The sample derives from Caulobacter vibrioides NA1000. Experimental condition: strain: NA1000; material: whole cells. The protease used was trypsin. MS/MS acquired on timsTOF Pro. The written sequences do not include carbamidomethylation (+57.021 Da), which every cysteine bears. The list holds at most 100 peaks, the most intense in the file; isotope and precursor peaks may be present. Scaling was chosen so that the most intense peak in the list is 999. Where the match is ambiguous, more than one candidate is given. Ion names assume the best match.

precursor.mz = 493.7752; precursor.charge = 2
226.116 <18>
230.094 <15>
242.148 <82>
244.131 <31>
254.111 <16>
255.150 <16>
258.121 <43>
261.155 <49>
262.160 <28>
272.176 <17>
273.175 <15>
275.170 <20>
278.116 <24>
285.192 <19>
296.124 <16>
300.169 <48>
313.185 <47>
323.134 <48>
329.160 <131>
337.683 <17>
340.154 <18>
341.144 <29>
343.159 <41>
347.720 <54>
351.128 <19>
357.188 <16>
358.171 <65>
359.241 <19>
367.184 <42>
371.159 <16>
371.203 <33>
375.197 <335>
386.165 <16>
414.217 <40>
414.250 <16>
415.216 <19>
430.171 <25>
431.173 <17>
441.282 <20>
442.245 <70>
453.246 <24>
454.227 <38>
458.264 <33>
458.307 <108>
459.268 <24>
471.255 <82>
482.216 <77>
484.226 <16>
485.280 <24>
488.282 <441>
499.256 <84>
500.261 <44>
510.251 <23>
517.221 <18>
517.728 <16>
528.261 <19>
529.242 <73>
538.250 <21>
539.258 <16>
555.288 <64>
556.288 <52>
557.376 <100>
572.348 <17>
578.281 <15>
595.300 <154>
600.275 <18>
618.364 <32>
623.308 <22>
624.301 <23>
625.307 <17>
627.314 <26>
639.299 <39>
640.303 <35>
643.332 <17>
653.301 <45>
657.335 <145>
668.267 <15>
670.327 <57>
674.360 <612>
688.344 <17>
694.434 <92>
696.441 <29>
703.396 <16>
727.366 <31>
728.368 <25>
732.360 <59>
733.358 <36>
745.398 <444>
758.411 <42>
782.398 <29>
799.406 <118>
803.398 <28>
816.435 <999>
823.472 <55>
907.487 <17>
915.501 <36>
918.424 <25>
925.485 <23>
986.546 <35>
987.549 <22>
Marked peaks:
y(2) +NK: 261.155
y(3) +N: 375.197
y(4) +L: 488.282
y(5) +W: 674.360
y(5)^2: 337.683
y(6) +A: 745.398
y(7) +A: 816.435
y(8) +V: 915.501
b(3) +AVA: 242.148
b(4) +A: 313.185
y(2)-NH3: 244.131
y(3)-H2O: 357.188
y(3)-NH3: 358.171
y(4)-NH3: 471.255
y(5)-NH3: 657.335
y(7)-NH3: 799.406
a(4): 285.192
int. AW: 258.121
int. WL-CO: 272.176
int. WL: 300.169
int. AAW: 329.160
int. AWL: 371.203
int. AAWL: 442.245
Likeliest peptide: AVAAWLNNK [confident, 99%]
Calculated monoisotopic mass: 985.5345 Da
Mass error: +1.3 ppm
Bonds covered: 7 of 8
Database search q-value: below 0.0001
Protein: Aconitate hydratase (acnA, A0A0H3CE29)
Location: 66-74
Protein's organism: Caulobacter vibrioides
Measured neutral mass: 985.536 Da
Apparently also in the isolation window: AFTQDDAHIFCR (3+, m/z 494.23): y(3) 482.216, y(4) 595.300, y(5) 732.360, y(6) 803.398, y(7) 918.424